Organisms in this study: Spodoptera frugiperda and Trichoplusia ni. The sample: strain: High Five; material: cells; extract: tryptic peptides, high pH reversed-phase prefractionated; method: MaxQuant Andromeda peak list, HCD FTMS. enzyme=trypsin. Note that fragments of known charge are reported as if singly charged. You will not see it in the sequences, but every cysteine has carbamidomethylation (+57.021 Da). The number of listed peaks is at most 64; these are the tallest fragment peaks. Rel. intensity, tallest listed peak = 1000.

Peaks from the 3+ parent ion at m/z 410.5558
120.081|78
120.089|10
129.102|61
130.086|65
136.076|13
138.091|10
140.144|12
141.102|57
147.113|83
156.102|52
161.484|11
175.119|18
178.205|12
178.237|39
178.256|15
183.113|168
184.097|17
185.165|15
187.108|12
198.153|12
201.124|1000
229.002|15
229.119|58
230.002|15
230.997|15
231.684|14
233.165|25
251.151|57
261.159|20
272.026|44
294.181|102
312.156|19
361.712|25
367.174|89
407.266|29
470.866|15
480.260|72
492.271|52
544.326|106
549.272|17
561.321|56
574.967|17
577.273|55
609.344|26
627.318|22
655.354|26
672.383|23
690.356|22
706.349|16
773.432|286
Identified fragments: 147.113 y1, 294.181 y2, 407.266 y3, 544.326 y4, 672.383 y5, 773.432 y6, 229.119 b2, 129.102 y1-H2O, 130.086 y1-NH3, 655.354 y5-NH3, 492.271 y8-H2O 2+, 201.124 a2, 233.165 LF-CO internal, 251.151 HL internal, 261.159 LF internal, 367.174 TQH internal, 480.260 TQHL internal, 120.081 Imm-F
Best match: DIEVTQHLFK
Confidence: firm, 99%
PTMs: none; Chemical formula: C56H88N14O17; Theoretical neutral mass: 1228.6452 Da; Mass error: +0.3 ppm; Intensity explained: 72%; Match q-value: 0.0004; Precursor neutral mass: 1228.646 Da; Order not shown by the fragments: D1-I2, E3-V4